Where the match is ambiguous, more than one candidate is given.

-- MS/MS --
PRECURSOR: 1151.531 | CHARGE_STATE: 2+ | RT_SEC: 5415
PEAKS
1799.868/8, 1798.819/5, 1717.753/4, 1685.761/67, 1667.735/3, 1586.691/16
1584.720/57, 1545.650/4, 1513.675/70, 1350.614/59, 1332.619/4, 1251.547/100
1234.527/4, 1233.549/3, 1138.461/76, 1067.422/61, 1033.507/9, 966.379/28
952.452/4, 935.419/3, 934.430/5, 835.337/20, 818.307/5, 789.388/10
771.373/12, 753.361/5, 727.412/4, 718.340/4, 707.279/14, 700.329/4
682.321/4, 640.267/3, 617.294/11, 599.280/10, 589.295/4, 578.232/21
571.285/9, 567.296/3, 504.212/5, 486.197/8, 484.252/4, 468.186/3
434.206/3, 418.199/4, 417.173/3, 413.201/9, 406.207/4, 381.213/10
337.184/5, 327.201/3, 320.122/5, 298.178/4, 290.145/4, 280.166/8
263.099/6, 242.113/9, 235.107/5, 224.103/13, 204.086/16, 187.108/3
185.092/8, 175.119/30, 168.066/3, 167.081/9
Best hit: DFGPSLTAYVLATMQEC[Carbamidomethyl]QDR [secure]
Modified residues: carbamidomethylation on C17
Theoretical neutral mass: 2301.0406 Da
Share of listed intensity explained: 86%
Protein: NTR domain-containing protein (DPMN_172131, A0A9D4E2J1)
Taxon: Dreissena polymorpha
Stretches of unproven order: D1-F2
Fragment ions:
167.081: int(PS-H2O)
175.119: y1
185.092: int(PS)
224.103: int(GPS-H2O)
235.107: a2
242.113: int(GPS)
263.099: b2
280.166: int(PSL-H2O)
290.145: y2
298.178: int(PSL)
320.122: b3
417.173: b4
418.199: y3
486.197: b5-H2O
504.212: b5
578.232: y4
589.295: a6
599.280: b6-H2O
617.294: b6
700.329: b7-H2O
707.279: y5
718.340: b7
771.373: b8-H2O
789.388: b8
818.307: y6-NH3
835.337: y6
934.430: b9-H2O
952.452: b9
966.379: y7
1033.507: b10-H2O
1067.422: y8
1138.461: y9
1233.549: y10-H2O
1234.527: y10-NH3
1251.547: y10
1332.619: y11-H2O
1350.614: y11
1513.675: y12
1584.720: y13
1667.735: y14-H2O
1685.761: y14
1798.819: y15

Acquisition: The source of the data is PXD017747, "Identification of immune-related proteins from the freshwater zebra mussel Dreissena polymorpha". The sample comes from Dreissena polymorpha. The sample was digested using trypsin. Instrument | Q Exactive HF.